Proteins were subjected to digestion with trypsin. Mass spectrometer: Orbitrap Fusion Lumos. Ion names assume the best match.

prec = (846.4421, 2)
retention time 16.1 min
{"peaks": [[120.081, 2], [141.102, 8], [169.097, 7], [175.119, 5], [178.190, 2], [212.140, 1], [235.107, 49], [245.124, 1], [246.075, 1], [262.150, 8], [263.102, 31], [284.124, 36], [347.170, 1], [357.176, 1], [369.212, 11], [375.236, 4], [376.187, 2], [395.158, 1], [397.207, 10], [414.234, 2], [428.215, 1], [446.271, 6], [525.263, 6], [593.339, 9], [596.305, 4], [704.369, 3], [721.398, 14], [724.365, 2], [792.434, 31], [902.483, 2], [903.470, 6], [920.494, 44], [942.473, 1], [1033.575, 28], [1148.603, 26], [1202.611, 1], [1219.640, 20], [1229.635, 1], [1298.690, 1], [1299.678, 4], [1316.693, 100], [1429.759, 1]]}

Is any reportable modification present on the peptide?
No, nothing to report.

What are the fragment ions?
ion	m/z
imm(F)	120.081
internal PA-CO	141.102
internal PA	169.097
y1	175.119
a2	235.107
y2-NH3	245.124
y2	262.150
b2	263.102
internal PAD	284.124
internal AQF	347.170
internal DIQ	357.176
y3	375.236
b3	376.187
internal LPAD	397.207
internal ADIQ	428.215
y4	446.271
internal PADIQ	525.263
y5	593.339
internal PADIQA	596.305
y6-NH3	704.369
y6	721.398
y7	792.434
y8-H2O	902.483
y8-NH3	903.470
y8	920.494
y9	1033.575
y10	1148.603
y11-NH3	1202.611
y11	1219.640
y12-H2O	1298.690
y12-NH3	1299.678
y12	1316.693

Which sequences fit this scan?
DFLPADIQAQFAISR - confident